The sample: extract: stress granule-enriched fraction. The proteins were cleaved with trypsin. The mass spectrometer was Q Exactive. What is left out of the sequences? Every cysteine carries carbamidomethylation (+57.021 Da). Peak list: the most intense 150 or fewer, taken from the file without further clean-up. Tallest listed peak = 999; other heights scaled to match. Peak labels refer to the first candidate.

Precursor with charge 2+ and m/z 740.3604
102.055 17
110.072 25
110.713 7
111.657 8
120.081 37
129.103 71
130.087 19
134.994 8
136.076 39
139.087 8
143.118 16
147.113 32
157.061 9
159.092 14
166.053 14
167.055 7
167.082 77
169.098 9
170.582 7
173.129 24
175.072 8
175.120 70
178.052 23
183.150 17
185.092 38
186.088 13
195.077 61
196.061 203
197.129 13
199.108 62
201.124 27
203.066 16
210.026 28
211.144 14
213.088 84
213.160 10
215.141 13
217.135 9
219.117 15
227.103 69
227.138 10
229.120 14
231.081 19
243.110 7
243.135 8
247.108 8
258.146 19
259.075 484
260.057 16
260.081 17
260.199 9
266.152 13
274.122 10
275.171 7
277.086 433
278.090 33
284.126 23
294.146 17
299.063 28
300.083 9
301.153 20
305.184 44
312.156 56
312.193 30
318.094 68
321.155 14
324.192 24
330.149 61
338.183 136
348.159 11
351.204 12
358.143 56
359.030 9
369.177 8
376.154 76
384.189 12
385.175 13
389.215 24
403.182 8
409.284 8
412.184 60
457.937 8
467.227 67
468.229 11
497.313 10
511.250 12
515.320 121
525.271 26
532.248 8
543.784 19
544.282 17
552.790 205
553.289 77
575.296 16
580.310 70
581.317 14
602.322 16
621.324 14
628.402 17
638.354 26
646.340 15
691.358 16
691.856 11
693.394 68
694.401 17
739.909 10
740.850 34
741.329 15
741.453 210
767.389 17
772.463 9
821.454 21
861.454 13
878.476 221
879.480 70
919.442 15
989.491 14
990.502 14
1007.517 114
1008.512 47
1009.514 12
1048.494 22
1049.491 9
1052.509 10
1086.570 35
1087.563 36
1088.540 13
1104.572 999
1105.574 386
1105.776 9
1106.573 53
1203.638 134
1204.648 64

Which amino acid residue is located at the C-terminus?
Arginine, written R.

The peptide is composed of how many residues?
It contains 12 residues.

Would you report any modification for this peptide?
Reportable modification: yes; oxidation on M2.

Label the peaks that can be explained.
175.120: y1 +R | 338.183: y2 +Y | 467.227: y3 +E | 580.310: y4 +L | 693.394: y5 +L | 821.454: y6 +Q | 878.476: y7 +G | 1007.517: y8 +E | 1104.572: y9 +P | 552.790: y9 2+ | 1203.638: y10 +V | 602.322: y10 2+ | 277.086: b2 +EM[Oxidation] | 376.154: b3 +V | 321.155: y2-NH3 | 861.454: y7-NH3 | 1086.570: y9-H2O | 543.784: y9-H2O 2+ | 213.088: b2-CH4SO | 259.075: b2-H2O | 312.156: b3-CH4SO | 358.143: b3-H2O | 102.055: a1 | 348.159: a3 | 186.088: int GQ | 197.129: int VP | 199.108: int PE-CO | 215.141: int LE-CO | 227.103: int PE | 243.135: int LE | 284.126: int PEG | 412.184: int PEGQ | 525.271: int PEGQL | 638.354: int PEGQLL | 136.076: Y immonium | 260.081: b2-H2O 13C | 278.090: b2 13C | 468.229: y3 13C | 544.282: y9-H2O 2+ 13C | 553.289: y9 2+ 13C | 581.317: y4 13C | 694.401: y5 13C | 879.480: y7 13C | 1008.512: y8 13C | 1009.514: y8 13C2 | 1105.574: y9 13C | 1106.573: y9 13C2 | 1204.648: y10 13C

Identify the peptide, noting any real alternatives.
EM[Oxidation]VPEGQLLEYR
Posterior probability: 0.99
Not ruled out: none

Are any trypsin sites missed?
Zero missed sites.